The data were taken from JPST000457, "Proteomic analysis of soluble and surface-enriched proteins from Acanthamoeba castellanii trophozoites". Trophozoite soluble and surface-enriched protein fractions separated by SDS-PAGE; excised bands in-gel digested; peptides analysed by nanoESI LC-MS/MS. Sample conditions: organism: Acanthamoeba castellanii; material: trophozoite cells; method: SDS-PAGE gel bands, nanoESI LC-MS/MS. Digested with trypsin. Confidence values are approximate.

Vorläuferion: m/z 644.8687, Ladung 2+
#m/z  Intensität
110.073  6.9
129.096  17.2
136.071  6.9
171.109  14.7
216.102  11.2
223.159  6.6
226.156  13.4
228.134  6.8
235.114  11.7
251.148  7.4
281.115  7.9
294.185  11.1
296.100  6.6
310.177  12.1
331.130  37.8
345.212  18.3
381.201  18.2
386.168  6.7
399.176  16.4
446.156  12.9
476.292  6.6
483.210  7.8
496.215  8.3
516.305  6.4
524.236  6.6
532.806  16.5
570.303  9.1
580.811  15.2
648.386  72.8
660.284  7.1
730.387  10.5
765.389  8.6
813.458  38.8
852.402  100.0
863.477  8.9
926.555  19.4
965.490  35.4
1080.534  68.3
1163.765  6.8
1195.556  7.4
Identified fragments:
  110.07 immonium H
  226.16 b2
  310.18 y2
  476.29 y4-18
  648.39 b6
  813.46 y7
Plausible peptides:
- KPHLTAFLAYK [90%]
Modifications: none; Monoisotopic mass: 1287.7339 Da; Precursor mass error: -8.6 ppm